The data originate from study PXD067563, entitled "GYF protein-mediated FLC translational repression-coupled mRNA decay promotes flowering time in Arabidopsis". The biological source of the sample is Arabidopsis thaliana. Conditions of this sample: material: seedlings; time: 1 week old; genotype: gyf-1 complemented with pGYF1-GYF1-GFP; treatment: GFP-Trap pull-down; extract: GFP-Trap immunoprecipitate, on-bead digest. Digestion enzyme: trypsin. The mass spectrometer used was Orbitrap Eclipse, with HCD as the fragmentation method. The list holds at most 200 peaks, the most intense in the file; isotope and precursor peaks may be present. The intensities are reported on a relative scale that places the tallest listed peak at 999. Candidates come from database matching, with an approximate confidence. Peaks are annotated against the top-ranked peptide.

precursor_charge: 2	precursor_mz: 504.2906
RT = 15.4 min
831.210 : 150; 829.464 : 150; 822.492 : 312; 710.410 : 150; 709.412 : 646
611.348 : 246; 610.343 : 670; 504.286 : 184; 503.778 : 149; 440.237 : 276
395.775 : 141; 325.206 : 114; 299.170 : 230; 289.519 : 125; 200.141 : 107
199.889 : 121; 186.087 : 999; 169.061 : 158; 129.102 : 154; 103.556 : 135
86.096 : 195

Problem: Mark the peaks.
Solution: y3 +HQR = 440.24, y5 +GI = 610.34, y6 +V = 709.41, y7 +I = 822.49, b2 +GQ = 186.09, b3 +I = 299.17, b2-NH3 = 169.06, Imm-L/I = 86.10, y5 iso1 = 611.35, y6 iso1 = 710.41

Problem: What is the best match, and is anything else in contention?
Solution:
#1 GQIVGIHQR [99%]

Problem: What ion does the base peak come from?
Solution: m/z 186.087 is labelled b2, which refers to the first 2 residues (GQ), charge 1+.

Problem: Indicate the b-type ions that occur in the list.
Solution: b2 and b3.

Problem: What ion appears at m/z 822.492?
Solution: m/z 822.492 is y7: the last 7 residues (IVGIHQR), charge 1+.

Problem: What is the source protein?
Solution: Putative elongation factor TypA-like SVR3, chloroplastic (SVR3, F4K410), residues 598 to 606 (not unique: other genes encoding it, 2).